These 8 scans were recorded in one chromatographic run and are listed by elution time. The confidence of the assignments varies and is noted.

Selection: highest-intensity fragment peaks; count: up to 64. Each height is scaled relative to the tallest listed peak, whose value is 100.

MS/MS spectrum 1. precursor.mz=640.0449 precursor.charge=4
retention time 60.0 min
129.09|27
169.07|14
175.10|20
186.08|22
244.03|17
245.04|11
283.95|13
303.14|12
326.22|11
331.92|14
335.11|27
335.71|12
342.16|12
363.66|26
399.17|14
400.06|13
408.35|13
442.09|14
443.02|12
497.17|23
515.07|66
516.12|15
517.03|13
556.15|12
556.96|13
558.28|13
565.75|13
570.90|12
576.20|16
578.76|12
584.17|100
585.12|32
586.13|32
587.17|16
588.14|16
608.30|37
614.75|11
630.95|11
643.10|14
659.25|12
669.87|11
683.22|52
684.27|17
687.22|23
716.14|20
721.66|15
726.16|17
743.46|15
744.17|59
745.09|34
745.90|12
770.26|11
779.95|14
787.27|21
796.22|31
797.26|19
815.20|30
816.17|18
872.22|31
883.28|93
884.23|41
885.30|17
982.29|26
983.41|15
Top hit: RQDDATGAGQDSEN(+0.98)EVSLVSGHQR
Confidence: probable
Theoretical neutral mass: 2556.1437 Da
Annotation:
129.09|27 "unassigned"
169.07|14 "unassigned"
175.10|20 "y1"
186.08|22 "unassigned"
244.03|17 "unassigned"
245.04|11 "unassigned"
283.95|13 "unassigned"
303.14|12 "y2"
326.22|11 "unassigned"
331.92|14 "unassigned"
335.11|27 "unassigned"
335.71|12 "unassigned"
342.16|12 "y6++"
363.66|26 "unassigned"
399.17|14 "unassigned"
400.06|13 "unassigned"
408.35|13 "unassigned"
442.09|14 "y8++"
443.02|12 "unassigned"
497.17|23 "y4"
515.07|66 "b4"
516.12|15 "b4 isotope"
517.03|13 "unassigned"
556.15|12 "y10++"
556.96|13 "unassigned"
558.28|13 "b11++"
565.75|13 "unassigned"
570.90|12 "unassigned"
576.20|16 "unassigned"
578.76|12 "unassigned"
584.17|100 "y5"
585.12|32 "y5 isotope"
586.13|32 "b5"
587.17|16 "b5 isotope"
588.14|16 "unassigned"
608.30|37 "unassigned"
614.75|11 "unassigned"
630.95|11 "unassigned"
643.10|14 "unassigned"
659.25|12 "unassigned"
669.87|11 "unassigned"
683.22|52 "y6"
684.27|17 "y6 isotope"
687.22|23 "b6"
716.14|20 "a7"
721.66|15 "y13++"
726.16|17 "b7-H2O"
743.46|15 "unassigned"
744.17|59 "b7"
745.09|34 "b7 isotope"
745.90|12 "unassigned"
770.26|11 "unassigned"
779.95|14 "unassigned"
787.27|21 "a8"
796.22|31 "y7"
797.26|19 "y7 isotope"
815.20|30 "b8"
816.17|18 "b8 isotope"
872.22|31 "b9 or y16++"
883.28|93 "y8"
884.23|41 "y8 isotope"
885.30|17 "unassigned"
982.29|26 "b10-H2O or y9"
983.41|15 "unassigned"

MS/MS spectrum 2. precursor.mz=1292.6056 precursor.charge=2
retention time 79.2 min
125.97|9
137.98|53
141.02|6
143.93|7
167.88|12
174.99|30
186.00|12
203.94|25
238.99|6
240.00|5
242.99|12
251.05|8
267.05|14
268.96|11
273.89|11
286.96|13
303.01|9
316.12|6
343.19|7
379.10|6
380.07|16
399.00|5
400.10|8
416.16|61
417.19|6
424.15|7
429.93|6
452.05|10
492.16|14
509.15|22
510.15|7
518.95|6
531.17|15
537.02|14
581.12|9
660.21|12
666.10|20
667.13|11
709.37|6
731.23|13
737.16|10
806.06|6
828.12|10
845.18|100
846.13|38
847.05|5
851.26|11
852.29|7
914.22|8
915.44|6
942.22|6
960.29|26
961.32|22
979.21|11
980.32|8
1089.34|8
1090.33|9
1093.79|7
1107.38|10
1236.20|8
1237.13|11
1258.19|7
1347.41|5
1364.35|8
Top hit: GTQLHEANQQLQFEN(+0.98)NAEDLQR
Confidence: probable
Could also be: GTQLHEANQQLQFENN(+0.98)AEDLQR - outside chance
Theoretical neutral mass: 2583.1950 Da | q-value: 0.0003
Annotation (best match):
125.97|9 "unassigned"
137.98|53 "unassigned"
141.02|6 "b2-H2O"
143.93|7 "unassigned"
167.88|12 "unassigned"
174.99|30 "y1"
186.00|12 "unassigned"
203.94|25 "unassigned"
238.99|6 "unassigned"
240.00|5 "unassigned"
242.99|12 "unassigned"
251.05|8 "unassigned"
267.05|14 "unassigned"
268.96|11 "b3-H2O"
273.89|11 "unassigned"
286.96|13 "b3"
303.01|9 "y2"
316.12|6 "unassigned"
343.19|7 "unassigned"
379.10|6 "unassigned"
380.07|16 "unassigned"
399.00|5 "unassigned"
400.10|8 "b4"
416.16|61 "y3"
417.19|6 "y3 isotope"
424.15|7 "unassigned"
429.93|6 "unassigned"
452.05|10 "unassigned"
492.16|14 "unassigned"
509.15|22 "a5"
510.15|7 "unassigned"
518.95|6 "unassigned"
531.17|15 "y4"
537.02|14 "b5"
581.12|9 "unassigned"
660.21|12 "y5"
666.10|20 "b6"
667.13|11 "b6 isotope"
709.37|6 "a7"
731.23|13 "y6"
737.16|10 "b7"
806.06|6 "unassigned"
828.12|10 "unassigned"
845.18|100 "y7"
846.13|38 "y7 isotope"
847.05|5 "unassigned"
851.26|11 "b8"
852.29|7 "b8 isotope"
914.22|8 "unassigned"
915.44|6 "unassigned"
942.22|6 "y8-H2O"
960.29|26 "y8"
961.32|22 "unassigned"
979.21|11 "b9"
980.32|8 "b9 isotope"
1089.34|8 "unassigned"
1090.33|9 "b10-NH3"
1093.79|7 "unassigned"
1107.38|10 "b10"
1236.20|8 "unassigned"
1237.13|11 "unassigned"
1258.19|7 "unassigned"
1347.41|5 "y11-NH3"
1364.35|8 "y11"

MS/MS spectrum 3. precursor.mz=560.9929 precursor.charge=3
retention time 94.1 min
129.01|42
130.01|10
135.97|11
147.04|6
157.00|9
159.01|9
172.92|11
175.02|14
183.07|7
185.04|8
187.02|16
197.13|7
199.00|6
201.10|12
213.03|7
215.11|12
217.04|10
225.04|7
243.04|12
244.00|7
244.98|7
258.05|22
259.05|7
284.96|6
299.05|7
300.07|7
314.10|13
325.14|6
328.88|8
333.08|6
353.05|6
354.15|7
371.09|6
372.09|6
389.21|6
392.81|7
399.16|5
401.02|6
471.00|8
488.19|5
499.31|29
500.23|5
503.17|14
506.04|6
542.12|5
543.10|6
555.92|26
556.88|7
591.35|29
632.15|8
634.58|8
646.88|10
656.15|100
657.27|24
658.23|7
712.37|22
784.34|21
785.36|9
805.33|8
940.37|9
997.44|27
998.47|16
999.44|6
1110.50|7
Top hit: AGELEALGGVKPAVLTR
Confidence: secure
Theoretical neutral mass: 1679.9570 Da
Annotation:
129.01|42 "b2"
130.01|10 "unassigned"
135.97|11 "unassigned"
147.04|6 "unassigned"
157.00|9 "y1-H2O"
159.01|9 "unassigned"
172.92|11 "unassigned"
175.02|14 "y1"
183.07|7 "unassigned"
185.04|8 "unassigned"
187.02|16 "unassigned"
197.13|7 "unassigned"
199.00|6 "unassigned"
201.10|12 "unassigned"
213.03|7 "unassigned"
215.11|12 "unassigned"
217.04|10 "unassigned"
225.04|7 "unassigned"
243.04|12 "unassigned"
244.00|7 "unassigned"
244.98|7 "unassigned"
258.05|22 "b3 or y2-H2O"
259.05|7 "unassigned"
284.96|6 "unassigned"
299.05|7 "unassigned"
300.07|7 "unassigned"
314.10|13 "y9+++"
325.14|6 "unassigned"
328.88|8 "unassigned"
333.08|6 "unassigned"
353.05|6 "b4-H2O"
354.15|7 "unassigned"
371.09|6 "unassigned"
372.09|6 "unassigned"
389.21|6 "y3"
392.81|7 "y7++"
399.16|5 "unassigned"
401.02|6 "unassigned"
471.00|8 "unassigned"
488.19|5 "y4"
499.31|29 "y10++"
500.23|5 "unassigned"
503.17|14 "unassigned"
506.04|6 "unassigned"
542.12|5 "y5-NH3"
543.10|6 "unassigned"
555.92|26 "y11++"
556.88|7 "unassigned"
591.35|29 "y12++"
632.15|8 "unassigned"
634.58|8 "unassigned"
646.88|10 "b14++ or y13-H2O++"
656.15|100 "y6 or y13++"
657.27|24 "unassigned"
658.23|7 "unassigned"
712.37|22 "y14++"
784.34|21 "y7"
785.36|9 "y7 isotope"
805.33|8 "y16++"
940.37|9 "y9"
997.44|27 "y10"
998.47|16 "y10 isotope"
999.44|6 "unassigned"
1110.50|7 "y11"

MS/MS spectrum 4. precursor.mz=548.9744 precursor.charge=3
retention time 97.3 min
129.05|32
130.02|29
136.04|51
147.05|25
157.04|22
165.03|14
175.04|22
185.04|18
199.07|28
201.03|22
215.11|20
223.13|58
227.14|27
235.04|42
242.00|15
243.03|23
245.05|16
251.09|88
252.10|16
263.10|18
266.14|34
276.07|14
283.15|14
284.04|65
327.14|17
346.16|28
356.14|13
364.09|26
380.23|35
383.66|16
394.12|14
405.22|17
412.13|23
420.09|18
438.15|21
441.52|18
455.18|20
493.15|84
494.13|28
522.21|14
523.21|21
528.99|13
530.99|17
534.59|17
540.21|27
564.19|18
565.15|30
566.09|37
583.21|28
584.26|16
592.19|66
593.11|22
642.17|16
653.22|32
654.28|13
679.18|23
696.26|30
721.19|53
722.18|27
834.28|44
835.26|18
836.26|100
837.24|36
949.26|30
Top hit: HLLEVEDLLQK(+43.01)HK
Confidence: favoured
Annotation:
129.05|32 "y1-H2O"
130.02|29 "unassigned"
136.04|51 "unassigned"
147.05|25 "y1"
157.04|22 "unassigned"
165.03|14 "unassigned"
175.04|22 "unassigned"
185.04|18 "unassigned"
199.07|28 "unassigned"
201.03|22 "unassigned"
215.11|20 "unassigned"
223.13|58 "a2"
227.14|27 "unassigned"
235.04|42 "unassigned"
242.00|15 "unassigned"
243.03|23 "unassigned"
245.05|16 "unassigned"
251.09|88 "b2"
252.10|16 "unassigned"
263.10|18 "unassigned"
266.14|34 "unassigned"
276.07|14 "unassigned"
283.15|14 "unassigned"
284.04|65 "y2"
327.14|17 "unassigned"
346.16|28 "unassigned"
356.14|13 "unassigned"
364.09|26 "b3"
380.23|35 "unassigned"
383.66|16 "unassigned"
394.12|14 "unassigned"
405.22|17 "y6++"
412.13|23 "unassigned"
420.09|18 "unassigned"
438.15|21 "y3-NH3"
441.52|18 "unassigned"
455.18|20 "y3"
493.15|84 "b4"
494.13|28 "b4 isotope"
522.21|14 "unassigned"
523.21|21 "unassigned"
528.99|13 "unassigned"
530.99|17 "unassigned"
534.59|17 "unassigned"
540.21|27 "unassigned"
564.19|18 "a5"
565.15|30 "y4-H2O"
566.09|37 "unassigned"
583.21|28 "y4"
584.26|16 "unassigned"
592.19|66 "b5"
593.11|22 "b5 isotope"
642.17|16 "unassigned"
653.22|32 "unassigned"
654.28|13 "unassigned"
679.18|23 "unassigned"
696.26|30 "y5"
721.19|53 "b6"
722.18|27 "b6 isotope"
834.28|44 "unassigned"
835.26|18 "unassigned"
836.26|100 "b7"
837.24|36 "b7 isotope"
949.26|30 "b8"

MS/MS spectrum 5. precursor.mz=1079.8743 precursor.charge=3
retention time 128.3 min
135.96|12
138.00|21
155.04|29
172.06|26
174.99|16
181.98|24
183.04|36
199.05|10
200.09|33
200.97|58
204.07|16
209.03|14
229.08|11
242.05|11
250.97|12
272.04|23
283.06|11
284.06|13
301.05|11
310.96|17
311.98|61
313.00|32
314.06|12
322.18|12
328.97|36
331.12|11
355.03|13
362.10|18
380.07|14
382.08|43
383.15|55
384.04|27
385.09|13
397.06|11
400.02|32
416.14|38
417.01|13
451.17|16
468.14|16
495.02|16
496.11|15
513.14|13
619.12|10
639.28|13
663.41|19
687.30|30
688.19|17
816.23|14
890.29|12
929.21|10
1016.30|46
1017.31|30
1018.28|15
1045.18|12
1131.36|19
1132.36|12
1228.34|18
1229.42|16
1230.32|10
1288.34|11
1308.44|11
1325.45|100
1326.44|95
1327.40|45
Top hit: QAEAILSNQEYTLAHLEPPDSLEAAEAGIR at M+1
Confidence: probable
Theoretical neutral mass: 3235.5997 Da
Annotation:
135.96|12 "Y immonium"
138.00|21 "unassigned"
155.04|29 "unassigned"
172.06|26 "a2"
174.99|16 "y1"
181.98|24 "b2-H2O"
183.04|36 "unassigned"
199.05|10 "unassigned"
200.09|33 "b2"
200.97|58 "unassigned"
204.07|16 "unassigned"
209.03|14 "unassigned"
229.08|11 "unassigned"
242.05|11 "unassigned"
250.97|12 "unassigned"
272.04|23 "unassigned"
283.06|11 "unassigned"
284.06|13 "unassigned"
301.05|11 "a3"
310.96|17 "b3-H2O"
311.98|61 "b3-NH3"
313.00|32 "unassigned"
314.06|12 "unassigned"
322.18|12 "unassigned"
328.97|36 "b3"
331.12|11 "unassigned"
355.03|13 "unassigned"
362.10|18 "unassigned"
380.07|14 "unassigned"
382.08|43 "b4-H2O"
383.15|55 "unassigned"
384.04|27 "unassigned"
385.09|13 "unassigned"
397.06|11 "unassigned"
400.02|32 "b4"
416.14|38 "y4"
417.01|13 "y4 isotope"
451.17|16 "unassigned"
468.14|16 "unassigned"
495.02|16 "b5-H2O"
496.11|15 "unassigned"
513.14|13 "b5"
619.12|10 "unassigned"
639.28|13 "unassigned"
663.41|19 "y13++"
687.30|30 "y7"
688.19|17 "y7 isotope"
816.23|14 "y8"
890.29|12 "unassigned"
929.21|10 "y9"
1016.30|46 "y10"
1017.31|30 "y10 isotope"
1018.28|15 "unassigned"
1045.18|12 "unassigned"
1131.36|19 "y11"
1132.36|12 "y11 isotope"
1228.34|18 "y12"
1229.42|16 "unassigned"
1230.32|10 "unassigned"
1288.34|11 "unassigned"
1308.44|11 "y13-NH3"
1325.45|100 "y13"
1326.44|95 "y13 isotope"
1327.40|45 "unassigned"

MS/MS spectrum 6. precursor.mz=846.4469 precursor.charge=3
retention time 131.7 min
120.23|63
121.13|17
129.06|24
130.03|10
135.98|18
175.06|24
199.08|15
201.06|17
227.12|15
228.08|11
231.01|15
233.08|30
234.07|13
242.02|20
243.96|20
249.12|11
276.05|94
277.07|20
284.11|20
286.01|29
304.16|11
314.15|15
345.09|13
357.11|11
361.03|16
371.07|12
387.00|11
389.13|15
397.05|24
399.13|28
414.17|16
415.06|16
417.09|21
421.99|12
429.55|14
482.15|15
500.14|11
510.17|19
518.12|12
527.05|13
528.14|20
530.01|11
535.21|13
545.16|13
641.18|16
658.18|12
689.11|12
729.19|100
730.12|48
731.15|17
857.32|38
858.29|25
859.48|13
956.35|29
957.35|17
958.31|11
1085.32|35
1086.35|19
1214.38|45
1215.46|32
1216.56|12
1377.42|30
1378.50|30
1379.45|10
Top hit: AGFIQDTSLILYEEVKPNLTER at M+1
Confidence: uncertain
Could also be: AGFIQDTSLILYEEVKPN(+0.98)LTER - outside chance
Annotation (best match):
120.23|63 "F immonium"
121.13|17 "unassigned"
129.06|24 "b2"
130.03|10 "unassigned"
135.98|18 "Y immonium"
175.06|24 "y1"
199.08|15 "unassigned"
201.06|17 "unassigned"
227.12|15 "unassigned"
228.08|11 "unassigned"
231.01|15 "unassigned"
233.08|30 "unassigned"
234.07|13 "unassigned"
242.02|20 "unassigned"
243.96|20 "unassigned"
249.12|11 "unassigned"
276.05|94 "b3"
277.07|20 "unassigned"
284.11|20 "unassigned"
286.01|29 "y2-H2O"
304.16|11 "y2"
314.15|15 "unassigned"
345.09|13 "unassigned"
357.11|11 "unassigned"
361.03|16 "a4"
371.07|12 "b4-H2O"
387.00|11 "y3-H2O"
389.13|15 "b4"
397.05|24 "unassigned"
399.13|28 "unassigned"
414.17|16 "unassigned"
415.06|16 "unassigned"
417.09|21 "unassigned"
421.99|12 "unassigned"
429.55|14 "unassigned"
482.15|15 "unassigned"
500.14|11 "y4-H2O or b5-NH3"
510.17|19 "unassigned"
518.12|12 "y4"
527.05|13 "unassigned"
528.14|20 "unassigned"
530.01|11 "unassigned"
535.21|13 "unassigned"
545.16|13 "unassigned"
641.18|16 "unassigned"
658.18|12 "unassigned"
689.11|12 "y11++"
729.19|100 "y6"
730.12|48 "y6 isotope"
731.15|17 "unassigned"
857.32|38 "y7"
858.29|25 "y7 isotope"
859.48|13 "unassigned"
956.35|29 "y8"
957.35|17 "y8 isotope"
958.31|11 "unassigned"
1085.32|35 "y9"
1086.35|19 "y9 isotope"
1214.38|45 "y10"
1215.46|32 "y10 isotope"
1216.56|12 "unassigned"
1377.42|30 "y11"
1378.50|30 "y11 isotope"
1379.45|10 "unassigned"

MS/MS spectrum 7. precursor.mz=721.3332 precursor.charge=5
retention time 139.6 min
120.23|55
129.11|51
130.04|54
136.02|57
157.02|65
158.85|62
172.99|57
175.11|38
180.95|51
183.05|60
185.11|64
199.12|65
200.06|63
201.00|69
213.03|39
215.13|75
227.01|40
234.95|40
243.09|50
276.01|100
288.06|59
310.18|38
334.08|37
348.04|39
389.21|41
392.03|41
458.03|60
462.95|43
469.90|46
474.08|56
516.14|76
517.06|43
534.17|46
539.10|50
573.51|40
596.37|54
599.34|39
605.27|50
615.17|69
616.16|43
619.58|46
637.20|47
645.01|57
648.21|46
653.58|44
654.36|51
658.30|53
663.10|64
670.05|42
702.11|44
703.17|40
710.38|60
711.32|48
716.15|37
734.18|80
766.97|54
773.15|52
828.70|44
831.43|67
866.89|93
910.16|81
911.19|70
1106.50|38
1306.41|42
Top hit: ADM(+15.99)EAEAPTFQALEDFSAELIDSGHHASPEIEK at M+1
Confidence: secure
Theoretical neutral mass: 3600.6202 Da | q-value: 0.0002
Annotation:
120.23|55 "unassigned"
129.11|51 "unassigned"
130.04|54 "unassigned"
136.02|57 "unassigned"
157.02|65 "unassigned"
158.85|62 "unassigned"
172.99|57 "unassigned"
175.11|38 "unassigned"
180.95|51 "unassigned"
183.05|60 "unassigned"
185.11|64 "unassigned"
199.12|65 "unassigned"
200.06|63 "unassigned"
201.00|69 "unassigned"
213.03|39 "unassigned"
215.13|75 "unassigned"
227.01|40 "unassigned"
234.95|40 "unassigned"
243.09|50 "unassigned"
276.01|100 "y2"
288.06|59 "unassigned"
310.18|38 "unassigned"
334.08|37 "b3"
348.04|39 "unassigned"
389.21|41 "y3"
392.03|41 "unassigned"
458.03|60 "unassigned"
462.95|43 "b4"
469.90|46 "unassigned"
474.08|56 "unassigned"
516.14|76 "unassigned"
517.06|43 "unassigned"
534.17|46 "unassigned"
539.10|50 "unassigned"
573.51|40 "unassigned"
596.37|54 "unassigned"
599.34|39 "unassigned"
605.27|50 "unassigned"
615.17|69 "y5"
616.16|43 "unassigned"
619.58|46 "unassigned"
637.20|47 "unassigned"
645.01|57 "unassigned"
648.21|46 "unassigned"
653.58|44 "unassigned"
654.36|51 "unassigned"
658.30|53 "unassigned"
663.10|64 "b6"
670.05|42 "unassigned"
702.11|44 "y6"
703.17|40 "unassigned"
710.38|60 "unassigned"
711.32|48 "unassigned"
716.15|37 "b7-H2O"
734.18|80 "b7"
766.97|54 "unassigned"
773.15|52 "y7"
828.70|44 "unassigned"
831.43|67 "unassigned"
866.89|93 "y16++"
910.16|81 "unassigned"
911.19|70 "unassigned"
1106.50|38 "unassigned"
1306.41|42 "y12"

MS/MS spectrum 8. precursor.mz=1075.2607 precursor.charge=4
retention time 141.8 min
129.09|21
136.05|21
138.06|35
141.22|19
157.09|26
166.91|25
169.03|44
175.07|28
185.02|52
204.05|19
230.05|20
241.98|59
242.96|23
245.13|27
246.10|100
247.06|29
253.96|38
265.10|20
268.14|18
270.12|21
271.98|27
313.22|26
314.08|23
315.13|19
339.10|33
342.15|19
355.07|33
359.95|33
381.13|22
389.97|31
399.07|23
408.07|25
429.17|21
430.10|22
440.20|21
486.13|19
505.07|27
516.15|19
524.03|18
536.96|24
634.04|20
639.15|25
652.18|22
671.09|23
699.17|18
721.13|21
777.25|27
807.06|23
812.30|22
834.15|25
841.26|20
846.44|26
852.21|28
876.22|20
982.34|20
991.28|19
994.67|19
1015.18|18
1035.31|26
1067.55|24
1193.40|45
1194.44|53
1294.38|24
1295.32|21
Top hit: EYDEDSLIPSSPATETSDNISPVASPVHTGFLVSFM(+15.99)VDAR at M+1
Confidence: uncertain
Annotation:
129.09|21 "unassigned"
136.05|21 "Y immonium"
138.06|35 "unassigned"
141.22|19 "unassigned"
157.09|26 "y1-H2O"
166.91|25 "unassigned"
169.03|44 "unassigned"
175.07|28 "y1"
185.02|52 "unassigned"
204.05|19 "unassigned"
230.05|20 "unassigned"
241.98|59 "unassigned"
242.96|23 "unassigned"
245.13|27 "unassigned"
246.10|100 "y2"
247.06|29 "unassigned"
253.96|38 "unassigned"
265.10|20 "a2"
268.14|18 "unassigned"
270.12|21 "unassigned"
271.98|27 "unassigned"
313.22|26 "unassigned"
314.08|23 "unassigned"
315.13|19 "unassigned"
339.10|33 "unassigned"
342.15|19 "unassigned"
355.07|33 "unassigned"
359.95|33 "unassigned"
381.13|22 "unassigned"
389.97|31 "b3-H2O"
399.07|23 "unassigned"
408.07|25 "b3"
429.17|21 "unassigned"
430.10|22 "unassigned"
440.20|21 "unassigned"
486.13|19 "unassigned"
505.07|27 "unassigned"
516.15|19 "unassigned"
524.03|18 "unassigned"
536.96|24 "b4"
634.04|20 "unassigned"
639.15|25 "unassigned"
652.18|22 "b5"
671.09|23 "unassigned"
699.17|18 "unassigned"
721.13|21 "b6-H2O"
777.25|27 "unassigned"
807.06|23 "unassigned"
812.30|22 "unassigned"
834.15|25 "unassigned"
841.26|20 "y7"
846.44|26 "y15++"
852.21|28 "b7"
876.22|20 "unassigned"
982.34|20 "unassigned"
991.28|19 "unassigned"
994.67|19 "unassigned"
1015.18|18 "unassigned"
1035.31|26 "unassigned"
1067.55|24 "unassigned"
1193.40|45 "unassigned"
1194.44|53 "unassigned"
1294.38|24 "unassigned"
1295.32|21 "unassigned"

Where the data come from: Sample: Homo sapiens. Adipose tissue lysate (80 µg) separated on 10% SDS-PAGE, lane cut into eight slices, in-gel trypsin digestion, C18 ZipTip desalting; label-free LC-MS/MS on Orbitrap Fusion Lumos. Conditions of this sample: run type: fraction series; material: subcutaneous adipose tissue; fraction: gel slice 1. The proteins underwent trypsin digestion. MS instrument: Orbitrap Fusion Lumos. Low-resolution MS/MS; allow 0.5 m/z on fragment masses.